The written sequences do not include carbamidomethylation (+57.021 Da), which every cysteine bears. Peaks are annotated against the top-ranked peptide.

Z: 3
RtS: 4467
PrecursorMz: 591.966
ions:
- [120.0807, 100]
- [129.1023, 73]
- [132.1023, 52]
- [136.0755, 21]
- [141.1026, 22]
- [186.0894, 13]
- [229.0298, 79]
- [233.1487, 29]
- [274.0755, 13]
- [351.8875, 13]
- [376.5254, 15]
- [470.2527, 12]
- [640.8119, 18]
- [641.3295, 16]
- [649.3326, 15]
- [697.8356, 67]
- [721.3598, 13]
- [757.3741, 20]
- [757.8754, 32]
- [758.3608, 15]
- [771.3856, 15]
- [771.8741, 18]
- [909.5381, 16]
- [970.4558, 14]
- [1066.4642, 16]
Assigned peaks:
132.10: y1
233.15: y2
470.25: b8^2
640.81: b11^2
697.84: b12^2
771.39: b13^2
120.08: imm(F)
136.08: imm(Y)
Proposed sequence: KSIYGSRFPDENFTL
Match confidence: 90%
Modified residues: none; Calculated monoisotopic mass: 1772.8733 Da; Cleavages seen: 5 of 14; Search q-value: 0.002; Protein match: Peptidyl-prolyl cis-trans isomerase F, mitochondrial (PPIF, P30405); Protein positions: 118-132; Neutral mass: 1772.876 Da; Residues the ladder does not order: K1-F8, P9-E11

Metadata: The biological source of the sample is Homo sapiens. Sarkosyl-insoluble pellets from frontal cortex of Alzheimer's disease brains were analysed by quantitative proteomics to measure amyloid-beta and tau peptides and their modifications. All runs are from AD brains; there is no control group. Recorded for this sample: material: frontal cortex; clinical group: Alzheimer's disease. Proteins were digested with Lys-N. The fragmentation method was HCD, and the measurements were made on Orbitrap Eclipse.